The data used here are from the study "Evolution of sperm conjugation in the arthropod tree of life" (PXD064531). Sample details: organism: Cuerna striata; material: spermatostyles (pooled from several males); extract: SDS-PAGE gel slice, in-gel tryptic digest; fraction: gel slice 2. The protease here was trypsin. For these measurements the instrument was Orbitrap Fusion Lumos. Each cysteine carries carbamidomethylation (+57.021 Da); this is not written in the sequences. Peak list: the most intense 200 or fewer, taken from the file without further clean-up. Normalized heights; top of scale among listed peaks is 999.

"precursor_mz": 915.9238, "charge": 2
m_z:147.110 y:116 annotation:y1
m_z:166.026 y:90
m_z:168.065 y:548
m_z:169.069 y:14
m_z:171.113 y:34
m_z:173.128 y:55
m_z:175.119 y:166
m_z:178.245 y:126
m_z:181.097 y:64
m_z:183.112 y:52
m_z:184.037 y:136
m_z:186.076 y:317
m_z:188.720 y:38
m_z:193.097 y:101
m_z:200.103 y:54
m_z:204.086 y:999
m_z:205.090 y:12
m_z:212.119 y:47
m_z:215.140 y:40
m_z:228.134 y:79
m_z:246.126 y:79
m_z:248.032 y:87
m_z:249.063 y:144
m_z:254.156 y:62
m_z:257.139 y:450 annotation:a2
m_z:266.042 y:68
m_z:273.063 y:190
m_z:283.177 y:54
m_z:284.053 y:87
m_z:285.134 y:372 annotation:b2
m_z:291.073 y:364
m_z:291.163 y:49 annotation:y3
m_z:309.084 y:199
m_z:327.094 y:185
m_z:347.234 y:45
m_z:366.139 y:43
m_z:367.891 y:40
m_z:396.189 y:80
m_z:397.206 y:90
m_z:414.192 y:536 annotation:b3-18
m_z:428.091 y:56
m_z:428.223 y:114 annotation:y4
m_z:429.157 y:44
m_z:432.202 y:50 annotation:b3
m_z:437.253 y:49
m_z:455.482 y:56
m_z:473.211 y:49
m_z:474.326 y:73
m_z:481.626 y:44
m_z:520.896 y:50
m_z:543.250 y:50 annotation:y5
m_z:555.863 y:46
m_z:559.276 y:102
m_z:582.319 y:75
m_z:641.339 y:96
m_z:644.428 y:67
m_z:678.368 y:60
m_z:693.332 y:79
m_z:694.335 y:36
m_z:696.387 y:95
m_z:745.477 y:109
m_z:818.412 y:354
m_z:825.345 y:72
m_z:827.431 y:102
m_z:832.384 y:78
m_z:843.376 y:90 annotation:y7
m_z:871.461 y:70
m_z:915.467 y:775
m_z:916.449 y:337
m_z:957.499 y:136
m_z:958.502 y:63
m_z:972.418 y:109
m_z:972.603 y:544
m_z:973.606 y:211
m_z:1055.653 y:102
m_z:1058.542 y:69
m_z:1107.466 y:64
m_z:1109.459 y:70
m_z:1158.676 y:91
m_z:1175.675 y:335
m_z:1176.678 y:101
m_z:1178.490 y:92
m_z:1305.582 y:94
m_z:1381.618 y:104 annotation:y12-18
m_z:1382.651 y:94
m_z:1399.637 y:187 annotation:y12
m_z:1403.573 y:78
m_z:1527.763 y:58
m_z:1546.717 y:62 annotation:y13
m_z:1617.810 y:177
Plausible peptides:
- HFFPTMLNHYDHGSK (prob. 90%)
Modifications: none
Monoisotopic mass: 1829.8308 Da
Precursor mass error: +1.2 ppm
Share of listed intensity explained: 18%
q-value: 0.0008
Residues the ladder does not order: H1-F2, P4-N8, H9-Y10, G13-S14